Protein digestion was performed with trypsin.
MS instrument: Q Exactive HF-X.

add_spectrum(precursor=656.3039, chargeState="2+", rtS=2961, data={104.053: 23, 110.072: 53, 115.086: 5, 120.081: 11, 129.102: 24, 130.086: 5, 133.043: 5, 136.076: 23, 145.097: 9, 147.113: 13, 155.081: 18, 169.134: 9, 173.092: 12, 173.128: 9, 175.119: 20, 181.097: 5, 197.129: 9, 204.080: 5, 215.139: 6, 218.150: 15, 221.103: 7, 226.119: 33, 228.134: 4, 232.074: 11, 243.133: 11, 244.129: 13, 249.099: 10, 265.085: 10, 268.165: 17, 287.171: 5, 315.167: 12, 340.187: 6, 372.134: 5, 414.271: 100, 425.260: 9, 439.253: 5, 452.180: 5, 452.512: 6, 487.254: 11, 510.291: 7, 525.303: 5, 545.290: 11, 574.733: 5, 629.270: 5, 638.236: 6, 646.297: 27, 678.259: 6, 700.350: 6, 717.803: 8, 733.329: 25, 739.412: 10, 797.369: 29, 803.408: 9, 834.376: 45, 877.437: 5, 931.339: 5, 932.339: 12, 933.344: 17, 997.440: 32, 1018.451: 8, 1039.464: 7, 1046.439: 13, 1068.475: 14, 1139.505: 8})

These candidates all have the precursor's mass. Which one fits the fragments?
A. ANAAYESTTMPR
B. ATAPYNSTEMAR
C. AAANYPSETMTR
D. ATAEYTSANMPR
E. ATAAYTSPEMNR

Option: E; peptide: ATAAYTSPEMNR.

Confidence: very strong, 99%
Ion assignments: Imm-M = 104.053 | Imm-Y = 136.076 | a2 = 145.097 | b2-H2O = 155.081 | b2 = 173.092 | y1 = 175.119 | b3-H2O = 226.119 | b3 = 244.129 | a4 = 287.171 | b4 = 315.167 | y5-NH3 = 629.270 | y5 = 646.297 | y6 = 733.329 | y7 = 834.376 | y8 = 997.440 | y9 = 1068.475 | y10 = 1139.505